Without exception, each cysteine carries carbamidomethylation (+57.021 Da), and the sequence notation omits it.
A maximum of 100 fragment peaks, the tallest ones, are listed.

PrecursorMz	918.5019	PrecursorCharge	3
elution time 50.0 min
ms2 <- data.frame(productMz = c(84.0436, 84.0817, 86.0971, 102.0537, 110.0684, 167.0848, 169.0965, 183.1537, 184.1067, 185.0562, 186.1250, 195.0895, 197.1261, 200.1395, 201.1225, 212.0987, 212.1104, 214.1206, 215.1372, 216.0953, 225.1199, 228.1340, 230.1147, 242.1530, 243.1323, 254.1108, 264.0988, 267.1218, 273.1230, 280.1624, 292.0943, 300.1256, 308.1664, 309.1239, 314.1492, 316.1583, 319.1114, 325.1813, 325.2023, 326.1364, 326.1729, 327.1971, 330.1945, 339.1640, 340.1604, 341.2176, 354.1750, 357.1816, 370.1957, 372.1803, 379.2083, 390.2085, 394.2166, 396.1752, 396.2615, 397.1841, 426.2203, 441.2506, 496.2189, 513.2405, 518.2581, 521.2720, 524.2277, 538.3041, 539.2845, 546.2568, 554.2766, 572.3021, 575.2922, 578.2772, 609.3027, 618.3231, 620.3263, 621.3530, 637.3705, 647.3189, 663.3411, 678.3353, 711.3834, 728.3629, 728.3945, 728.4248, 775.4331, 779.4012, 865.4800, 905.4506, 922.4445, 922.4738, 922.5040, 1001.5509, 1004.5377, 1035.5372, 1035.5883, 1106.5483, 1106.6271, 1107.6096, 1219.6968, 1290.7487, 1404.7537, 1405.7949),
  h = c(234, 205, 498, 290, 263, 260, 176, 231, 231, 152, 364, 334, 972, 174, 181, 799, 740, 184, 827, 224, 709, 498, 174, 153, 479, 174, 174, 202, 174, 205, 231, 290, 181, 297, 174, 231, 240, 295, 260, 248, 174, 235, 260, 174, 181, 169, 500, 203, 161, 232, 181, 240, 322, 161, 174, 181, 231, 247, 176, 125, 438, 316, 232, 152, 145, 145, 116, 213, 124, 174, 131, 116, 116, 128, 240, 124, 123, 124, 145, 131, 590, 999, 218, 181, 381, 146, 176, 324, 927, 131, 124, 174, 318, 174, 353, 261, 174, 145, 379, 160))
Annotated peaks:
mz,ion
390.2085,y4
518.2581,y6 +GA
728.3945,y8 +PI
865.4800,y9 +H
922.4738,y10 +G
1035.5883,y11 +I
1106.6271,y12 +A
1219.6968,y13 +I
1290.7487,y14 +A
1404.7537,y16 +GG
243.1323,b2 +EL
372.1803,b3 +E
711.3834,y8-17
637.3705,y14-17^2
225.1199,b2-18
354.1750,b3-18
678.3353,b6-18
905.4506,b8-18
1004.5377,b9-18
102.0537,a1
215.1372,a2
216.0953,internal GAS
242.1530,internal GAI
273.1230,internal GASG
300.1256,internal NGGA
308.1664,internal IGH
339.1640,internal ELN-18
357.1816,internal ELN
379.2083,internal AIGH
441.2506,internal NIVN
538.3041,internal PNIVN
84.0436,E-18 immonium
86.0971,L/I immonium
110.0684,H immonium
Ranked matches:
1. ELELNPNIVNVNGGAIAIGHPIGASGAR, probability 0.90
PTMs: none
Formula: C119H197N37O38
Calculated mass: 2752.4620 Da
Precursor error: +7.9 ppm
Bond coverage: 12 of 27

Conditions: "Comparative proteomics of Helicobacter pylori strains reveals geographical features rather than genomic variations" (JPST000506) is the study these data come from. The sample: organism: Helicobacter pylori. Protease: trypsin.